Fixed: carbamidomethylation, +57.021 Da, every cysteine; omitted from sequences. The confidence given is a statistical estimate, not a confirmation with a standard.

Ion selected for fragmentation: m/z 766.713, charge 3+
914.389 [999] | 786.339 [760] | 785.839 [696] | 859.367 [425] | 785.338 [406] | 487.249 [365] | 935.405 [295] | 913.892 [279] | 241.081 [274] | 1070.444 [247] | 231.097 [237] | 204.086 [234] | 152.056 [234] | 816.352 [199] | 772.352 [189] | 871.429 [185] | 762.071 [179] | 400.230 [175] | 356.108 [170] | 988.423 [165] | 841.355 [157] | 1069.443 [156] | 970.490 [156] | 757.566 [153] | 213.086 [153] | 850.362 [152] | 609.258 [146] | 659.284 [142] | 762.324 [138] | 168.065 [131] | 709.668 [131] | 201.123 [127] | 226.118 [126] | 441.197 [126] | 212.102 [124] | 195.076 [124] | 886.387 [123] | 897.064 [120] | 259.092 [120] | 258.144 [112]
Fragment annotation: 400.23 = y3 +PQR, 772.35 = y6 +NEE, 871.43 = y7 +V, 970.49 = y8 +V, 1070.44 = b9-NH3
Putative IDs:
1. QVEKEETNEIQVVNEEPQR, probability 0.60

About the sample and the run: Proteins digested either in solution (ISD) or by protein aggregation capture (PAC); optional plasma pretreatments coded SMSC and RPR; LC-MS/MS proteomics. Cleaved with trypsin. Which fragmentation method? HCD.